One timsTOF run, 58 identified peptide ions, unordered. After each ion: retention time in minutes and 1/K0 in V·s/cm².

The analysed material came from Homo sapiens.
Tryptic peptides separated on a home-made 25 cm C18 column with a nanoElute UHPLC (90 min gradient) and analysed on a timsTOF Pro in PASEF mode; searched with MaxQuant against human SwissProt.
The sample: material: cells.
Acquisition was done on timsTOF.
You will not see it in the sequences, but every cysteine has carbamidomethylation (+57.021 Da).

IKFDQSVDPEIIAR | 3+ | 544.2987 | 47.3 min | 0.853
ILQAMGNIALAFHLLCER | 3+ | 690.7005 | 85.0 min | 0.964
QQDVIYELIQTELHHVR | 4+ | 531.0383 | 78.1 min | 0.802
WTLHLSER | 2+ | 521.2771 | 34.4 min | 0.881
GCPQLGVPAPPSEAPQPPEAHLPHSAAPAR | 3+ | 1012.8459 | 42.3 min | 1.070
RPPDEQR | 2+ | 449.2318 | 3.1 min | 0.790
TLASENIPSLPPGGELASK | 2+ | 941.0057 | 53.1 min | 1.160
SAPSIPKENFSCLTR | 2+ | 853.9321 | 38.2 min | 1.120
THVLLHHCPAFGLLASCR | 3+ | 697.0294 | 37.4 min | 0.908
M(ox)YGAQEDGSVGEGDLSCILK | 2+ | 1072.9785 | 55.6 min | 1.192
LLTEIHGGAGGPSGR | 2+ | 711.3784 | 18.9 min | 0.999
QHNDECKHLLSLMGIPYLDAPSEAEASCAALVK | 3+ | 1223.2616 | 73.6 min | 1.187
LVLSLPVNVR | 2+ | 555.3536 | 64.7 min | 0.901
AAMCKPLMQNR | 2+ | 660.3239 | 12.9 min | 0.968
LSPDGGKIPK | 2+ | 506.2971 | 11.2 min | 0.889
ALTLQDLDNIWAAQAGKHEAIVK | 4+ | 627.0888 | 71.0 min | 0.900
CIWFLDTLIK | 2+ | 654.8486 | 85.9 min | 0.961
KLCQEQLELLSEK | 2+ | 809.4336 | 37.5 min | 1.061
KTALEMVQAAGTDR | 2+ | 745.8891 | 32.2 min | 1.019
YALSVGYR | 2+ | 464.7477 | 31.9 min | 0.818
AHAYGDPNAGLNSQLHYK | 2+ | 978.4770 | 22.6 min | 1.174
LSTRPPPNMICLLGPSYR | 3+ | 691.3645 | 59.1 min | 0.862
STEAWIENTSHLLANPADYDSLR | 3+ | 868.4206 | 72.9 min | 0.976
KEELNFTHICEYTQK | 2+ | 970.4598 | 34.9 min | 1.149
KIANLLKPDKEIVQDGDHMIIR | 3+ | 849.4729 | 42.6 min | 1.115
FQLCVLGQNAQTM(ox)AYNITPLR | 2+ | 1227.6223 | 73.2 min | 1.319
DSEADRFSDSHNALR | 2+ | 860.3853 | 15.7 min | 1.048
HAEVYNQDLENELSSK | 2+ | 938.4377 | 32.6 min | 1.119
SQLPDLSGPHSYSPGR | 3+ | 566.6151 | 32.1 min | 0.880
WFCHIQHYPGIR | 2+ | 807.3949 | 33.5 min | 1.110
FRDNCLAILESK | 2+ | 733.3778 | 41.1 min | 1.042
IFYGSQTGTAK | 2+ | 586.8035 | 17.8 min | 0.923
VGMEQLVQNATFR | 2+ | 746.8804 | 57.2 min | 1.016
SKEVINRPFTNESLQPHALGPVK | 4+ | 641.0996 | 35.0 min | 0.919
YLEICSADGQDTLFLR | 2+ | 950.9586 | 67.6 min | 1.153
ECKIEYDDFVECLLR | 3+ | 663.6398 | 74.7 min | 0.879
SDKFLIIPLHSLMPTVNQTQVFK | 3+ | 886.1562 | 77.7 min | 1.014
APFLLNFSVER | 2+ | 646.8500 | 73.1 min | 0.962
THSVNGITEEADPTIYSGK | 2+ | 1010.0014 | 31.1 min | 1.182
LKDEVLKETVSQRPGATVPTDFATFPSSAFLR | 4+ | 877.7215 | 65.6 min | 0.957
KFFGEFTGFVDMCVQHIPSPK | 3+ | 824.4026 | 70.1 min | 1.081
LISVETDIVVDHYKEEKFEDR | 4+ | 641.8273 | 46.0 min | 0.911
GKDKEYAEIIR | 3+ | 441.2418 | 15.8 min | 0.792
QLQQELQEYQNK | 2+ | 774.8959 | 27.6 min | 1.039
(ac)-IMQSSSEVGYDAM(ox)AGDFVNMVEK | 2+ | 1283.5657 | 73.2 min | 1.326
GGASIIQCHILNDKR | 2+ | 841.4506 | 27.5 min | 1.112
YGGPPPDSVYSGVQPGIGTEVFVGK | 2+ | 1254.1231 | 64.4 min | 1.303
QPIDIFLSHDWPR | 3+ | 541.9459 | 68.0 min | 0.870
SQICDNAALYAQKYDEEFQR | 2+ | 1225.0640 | 49.4 min | 1.287
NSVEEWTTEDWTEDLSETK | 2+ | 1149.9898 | 65.7 min | 1.243
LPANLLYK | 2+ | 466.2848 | 40.5 min | 0.815
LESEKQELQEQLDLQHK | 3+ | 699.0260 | 28.7 min | 0.952
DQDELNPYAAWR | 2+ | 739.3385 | 52.3 min | 1.007
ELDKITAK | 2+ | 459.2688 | 9.7 min | 0.817
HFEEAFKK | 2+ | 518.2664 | 9.2 min | 0.861
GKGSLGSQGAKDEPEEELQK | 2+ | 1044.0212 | 11.3 min | 1.161
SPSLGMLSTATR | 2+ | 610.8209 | 41.3 min | 0.934
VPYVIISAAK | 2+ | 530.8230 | 44.8 min | 0.877